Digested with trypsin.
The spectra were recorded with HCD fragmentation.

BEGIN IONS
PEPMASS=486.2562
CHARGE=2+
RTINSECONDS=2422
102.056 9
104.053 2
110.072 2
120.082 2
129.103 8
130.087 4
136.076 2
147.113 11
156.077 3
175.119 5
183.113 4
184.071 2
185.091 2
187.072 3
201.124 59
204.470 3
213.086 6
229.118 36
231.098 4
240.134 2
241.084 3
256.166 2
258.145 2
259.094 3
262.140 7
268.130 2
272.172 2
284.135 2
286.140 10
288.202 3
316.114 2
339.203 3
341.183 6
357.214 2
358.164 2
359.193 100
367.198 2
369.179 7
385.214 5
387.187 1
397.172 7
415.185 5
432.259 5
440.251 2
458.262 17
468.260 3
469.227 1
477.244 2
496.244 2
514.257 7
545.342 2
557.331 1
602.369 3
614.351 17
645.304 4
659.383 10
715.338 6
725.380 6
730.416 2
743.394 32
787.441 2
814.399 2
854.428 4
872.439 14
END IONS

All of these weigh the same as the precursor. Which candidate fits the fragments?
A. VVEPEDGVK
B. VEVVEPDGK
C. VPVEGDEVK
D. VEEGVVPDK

(D)

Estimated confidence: 0.99
What each peak is: 102.056 Imm-E; 129.103 y1-H2O; 130.087 y1-NH3; 147.113 y1; 185.091 internal PD-CO; 187.072 internal EG; 201.124 a2; 213.086 internal PD; 229.118 b2; 231.098 internal EE-CO; 241.084 internal EE-H2O; 256.166 internal GVV; 259.094 internal EE; 262.140 y2; 268.130 internal EGV-H2O; 286.140 internal EGV; 316.114 internal EEG; 341.183 y3-H2O; 358.164 b3; 359.193 y3; 387.187 a4; 397.172 b4-H2O; 415.185 b4; 440.251 y4-H2O; 458.262 y4; 496.244 b5-H2O; 514.257 b5; 557.331 y5; 614.351 y6; 725.380 y7-H2O; 743.394 y7; 854.428 y8-H2O; 872.439 y8